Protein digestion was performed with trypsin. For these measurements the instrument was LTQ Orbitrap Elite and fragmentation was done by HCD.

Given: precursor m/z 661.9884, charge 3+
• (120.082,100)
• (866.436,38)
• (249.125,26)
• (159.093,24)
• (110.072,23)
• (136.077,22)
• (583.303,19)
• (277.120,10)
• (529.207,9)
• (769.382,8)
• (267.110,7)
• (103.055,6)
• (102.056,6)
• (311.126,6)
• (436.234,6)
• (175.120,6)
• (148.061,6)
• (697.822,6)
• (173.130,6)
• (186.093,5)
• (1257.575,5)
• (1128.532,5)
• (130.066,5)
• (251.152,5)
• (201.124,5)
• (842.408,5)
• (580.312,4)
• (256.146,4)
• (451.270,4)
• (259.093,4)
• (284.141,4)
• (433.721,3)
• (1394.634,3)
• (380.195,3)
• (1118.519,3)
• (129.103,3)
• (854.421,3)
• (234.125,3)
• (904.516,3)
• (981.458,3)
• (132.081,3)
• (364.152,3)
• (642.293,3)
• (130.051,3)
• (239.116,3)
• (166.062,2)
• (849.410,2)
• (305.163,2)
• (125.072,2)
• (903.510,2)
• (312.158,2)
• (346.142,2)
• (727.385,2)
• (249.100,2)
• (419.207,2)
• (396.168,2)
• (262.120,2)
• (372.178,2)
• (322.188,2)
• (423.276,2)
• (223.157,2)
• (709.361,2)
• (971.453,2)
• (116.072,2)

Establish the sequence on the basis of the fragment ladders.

The 3+ precursor at m/z 661.9884 corresponds to a neutral mass of 1982.943 Da.

The y series is read from the C-terminus and starts from water plus a proton (19.018):
y1 175.120: +156.102 = R
y2 322.188: +147.068 = F
y3 436.234: +114.046 = N
y4 583.303: +147.069 = F
y5 769.382: +186.079 = W
y6 866.436: +97.054 = P
y7 981.458: +115.022 = D
y8 1128.532: +147.074 = F
y9 1257.575: +129.043 = E
y10 1394.634: +137.059 = H
MH+ - last y ion: 589.32 = a gap of unknown composition

Starting from a proton (1.007), the b series reads from the N-terminus:
b2 277.120: +276.113 = a gap that could be E + F
b3 364.152: +87.032 = S
b ion 727.385: +363.233 = a gap of unknown composition
b ion 1118.519: +391.134 = a gap of unknown composition

Given the precursor mass, the b ion at 364.152 and the y ion at 1394.634 break bonds that are 226.17 apart: tentatively L/I + L/I

The steps fix [gap 276.113]S[gap 226.17]HEFDPWFNFR, where a mass stands for residues that they leave open.

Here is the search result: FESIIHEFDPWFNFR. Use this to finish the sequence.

FE accounts for the 276.113 gap (calc. 276.111).
II accounts for the 226.17 gap (calc. 226.168).
Whole peptide: calculated 1982.932 Da, measured 1982.943.

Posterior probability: 0.99
Identified fragments: [(175.120, "y1"), (322.188, "y2"), (436.234, "y3"), (583.303, "y4"), (769.382, "y5"), (866.436, "y6"), (433.721, "y6^2"), (981.458, "y7"), (1128.532, "y8"), (1257.575, "y9"), (1394.634, "y10"), (697.822, "y10^2"), (854.421, "y13^2"), (277.120, "b2"), (364.152, "b3"), (727.385, "b6"), (1118.519, "b9"), (305.163, "y2-NH3"), (419.207, "y3-NH3"), (849.410, "y6-NH3"), (346.142, "b3-H2O"), (249.125, "a2"), (173.130, "SI-CO internal"), (201.124, "SI internal"), (223.157, "IH-CO internal"), (234.125, "FN-CO internal"), (239.116, "HE-CO internal"), (249.100, "HE-H2O internal"), (251.152, "IH internal"), (256.146, "PW-CO internal"), (262.120, "FN internal"), (267.110, "HE internal"), (284.141, "PW internal"), (380.195, "IHE internal"), (451.270, "SIIH internal"), (529.207, "HEFD internal"), (102.056, "imm(E)"), (110.072, "imm(H)"), (120.082, "imm(F)"), (159.093, "imm(W)")]